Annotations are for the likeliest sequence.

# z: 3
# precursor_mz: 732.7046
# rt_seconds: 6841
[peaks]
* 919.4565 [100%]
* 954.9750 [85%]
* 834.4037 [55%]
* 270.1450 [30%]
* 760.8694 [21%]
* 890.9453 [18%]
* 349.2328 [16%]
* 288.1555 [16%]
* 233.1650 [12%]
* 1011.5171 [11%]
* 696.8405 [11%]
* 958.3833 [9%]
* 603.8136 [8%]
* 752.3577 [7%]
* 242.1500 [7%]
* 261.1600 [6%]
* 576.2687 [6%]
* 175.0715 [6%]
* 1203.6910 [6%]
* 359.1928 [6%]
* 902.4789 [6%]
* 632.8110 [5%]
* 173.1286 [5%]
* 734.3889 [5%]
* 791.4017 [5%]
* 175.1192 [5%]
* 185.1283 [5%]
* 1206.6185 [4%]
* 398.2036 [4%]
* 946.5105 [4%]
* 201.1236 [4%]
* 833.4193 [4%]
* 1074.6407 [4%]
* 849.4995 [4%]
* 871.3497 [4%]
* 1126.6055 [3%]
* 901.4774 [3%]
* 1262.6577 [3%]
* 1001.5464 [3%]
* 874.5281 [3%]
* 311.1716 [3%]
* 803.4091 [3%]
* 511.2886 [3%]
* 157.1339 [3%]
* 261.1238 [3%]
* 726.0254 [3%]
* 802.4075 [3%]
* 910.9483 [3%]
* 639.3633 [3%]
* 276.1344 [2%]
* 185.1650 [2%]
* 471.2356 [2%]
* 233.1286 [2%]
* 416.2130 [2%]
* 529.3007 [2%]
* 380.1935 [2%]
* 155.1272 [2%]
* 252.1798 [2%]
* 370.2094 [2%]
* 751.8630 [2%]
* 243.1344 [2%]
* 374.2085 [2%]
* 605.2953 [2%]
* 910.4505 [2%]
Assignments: 175.1192 -> y1 +R | 791.4017 -> y6 | 576.2687 -> y10^2 | 632.8110 -> y11^2 +I | 696.8405 -> y12^2 +Q | 760.8694 -> y13^2 +Q | 834.4037 -> y14^2 +F | 890.9453 -> y15^2 +L | 919.4565 -> y16^2 +G | 954.9750 -> y17^2 +A | 1011.5171 -> y18^2 +I | 175.0715 -> b2 +SS | 288.1555 -> b3 +I | 359.1928 -> b4 +A | 416.2130 -> b5 +G | 529.3007 -> b6 +L | 751.8630 -> y13-H2O^2 | 752.3577 -> y13-NH3^2 | 910.4505 -> y16-H2O^2 | 910.9483 -> y16-NH3^2 | 270.1450 -> b3-H2O | 398.2036 -> b5-H2O | 511.2886 -> b6-H2O | 157.1339 -> internal IA-CO | 173.1286 -> internal SI-CO | 185.1283 -> internal IA | 201.1236 -> internal SI | 233.1650 -> internal LF-CO | 242.1500 -> internal QI | 261.1600 -> internal LF | 276.1344 -> internal FQ | 370.2094 -> internal QQI
Peptide candidates:
#1 SSIAGLFQQISTGDETTRER (confidence 0.99)
Elemental formula: C91H150N28O35; Theoretical neutral mass: 2195.0818 Da; Mass error: +4.6 ppm; Intensity explained: 78%; Cleavages seen: 11 of 19; Source protein: Apoptosis inhibitor 5 homolog (cass, Q9V431); Protein's organism: Drosophila melanogaster; Measured neutral mass: 2195.092 Da

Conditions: The analysed material came from Drosophila melanogaster. The sample: strain: S2R+; material: cells; silac mix: Hakai knockdown (heavy) vs lacZ control knockdown (light), forward. The protease here was trypsin. Acquisition: HCD on Q Exactive Plus.